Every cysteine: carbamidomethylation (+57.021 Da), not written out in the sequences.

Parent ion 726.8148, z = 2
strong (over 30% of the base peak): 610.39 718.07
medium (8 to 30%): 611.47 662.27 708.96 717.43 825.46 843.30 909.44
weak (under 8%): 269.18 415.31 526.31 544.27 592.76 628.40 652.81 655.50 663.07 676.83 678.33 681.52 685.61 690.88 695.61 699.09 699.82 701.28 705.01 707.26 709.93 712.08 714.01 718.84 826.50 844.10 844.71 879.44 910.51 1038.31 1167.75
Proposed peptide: EREEPSDSGSGFR, highly likely, 90%
Modifications: none | Matched intensity: 73% | Bonds covered: 4 of 12 | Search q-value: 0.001 | Residues whose order the peaks leave open: R2-E3, P5-D7, S8-R13
Explained peaks:
269.18 → b2-NH3
415.31 → b3
526.31 → b4-H2O
544.27 → b4
610.39 → y6
611.47 → y6 iso1
662.27 → y12++
707.26 → y7-H2O
718.07 → prec-H2O++
825.46 → b7-H2O
826.50 → b7-H2O iso1
843.30 → b7
909.44 → y9
910.51 → y9 iso1
1038.31 → y10

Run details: Sample organism: Oryza sativa. Peptides were generated by digestion with trypsin. Spectra were acquired on LTQ Orbitrap. The fragment scans are low resolution (about ±0.5 m/z).